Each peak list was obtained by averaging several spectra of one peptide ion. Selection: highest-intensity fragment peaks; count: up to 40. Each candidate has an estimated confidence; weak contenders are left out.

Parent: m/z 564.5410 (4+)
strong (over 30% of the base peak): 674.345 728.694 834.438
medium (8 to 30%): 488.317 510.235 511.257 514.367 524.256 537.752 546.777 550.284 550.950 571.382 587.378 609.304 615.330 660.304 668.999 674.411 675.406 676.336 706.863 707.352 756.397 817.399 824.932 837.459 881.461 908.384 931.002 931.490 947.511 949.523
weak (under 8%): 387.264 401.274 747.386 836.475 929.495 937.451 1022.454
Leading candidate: AYC[Carbamidomethyl]VIHVVNDHLC[Carbamidomethyl]SVTLVR (0.99)
Modified residues: carbamidomethylation on C3 and carbamidomethylation on C13
Molecular formula: C98H159N29O28S2
Order taken from the database: V8-H11, L17-R19
Peak annotations:
387.264 → y3
488.317 → y4
510.235 → int C[Carbamidomethyl]VIH
546.777 → y18^4
550.284 → y14^3
587.378 → y5
674.345 → y17^3
674.411 → y6
675.406 → y6 13C
706.863 → y12^2
707.352 → y12^2 13C
728.694 → y18^3
747.386 → y13-H2O^2
756.397 → y13^2
817.399 → y7-NH3
824.932 → y14^2
834.438 → y7
881.461 → y15^2
929.495 → y8-H2O
931.002 → y16^2
931.490 → y16^2 13C
947.511 → y8

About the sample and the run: The origin of the sample is Zea mays. MS/MS fragmentation: CID.